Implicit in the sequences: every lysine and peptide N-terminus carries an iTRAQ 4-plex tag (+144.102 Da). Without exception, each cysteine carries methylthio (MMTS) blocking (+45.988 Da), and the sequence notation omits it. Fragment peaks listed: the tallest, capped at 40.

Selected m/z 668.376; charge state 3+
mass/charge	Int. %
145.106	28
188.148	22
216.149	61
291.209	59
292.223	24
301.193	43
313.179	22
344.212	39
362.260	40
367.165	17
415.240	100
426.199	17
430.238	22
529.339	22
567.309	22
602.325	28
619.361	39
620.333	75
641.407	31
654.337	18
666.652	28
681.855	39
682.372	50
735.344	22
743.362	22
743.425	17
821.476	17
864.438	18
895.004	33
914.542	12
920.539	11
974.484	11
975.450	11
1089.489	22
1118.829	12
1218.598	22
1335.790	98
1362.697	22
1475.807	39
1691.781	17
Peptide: AQAILPKEEDEEAK
Confidence: strong
Mods: only the fixed ones
Elemental formula: C79[13C]9H147N20[15N]3O29
Share of listed intensity explained: 37%
Bond coverage: 6 of 13
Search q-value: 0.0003
Precursor neutral mass: 2002.106 Da
Fragment annotation: 188.148 -> a1 | 216.149 -> b1 | 344.212 -> b2 | 415.240 -> b3 | 602.325 -> y4-H2O | 620.333 -> y4 | 641.407 -> b5 | 681.855 -> y9++ | 975.450 -> y7-H2O | 1362.697 -> y9 | 1475.807 -> y10

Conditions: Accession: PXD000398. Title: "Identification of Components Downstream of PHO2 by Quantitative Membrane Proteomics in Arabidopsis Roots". Source organism: Arabidopsis thaliana. The study searched for proteins downstream of the ubiquitin-conjugating enzyme PHO2 in Arabidopsis roots. It used iTRAQ-labelled quantitative membrane proteomics, comparing wild type and the pho2 mutant under two phosphate growth conditions, with SCX-fractionated replicate sets. Sample details: material: root; fraction: SCX fraction 48. Proteins were cut into peptides with trypsin. The instrument used was TripleTOF 5600.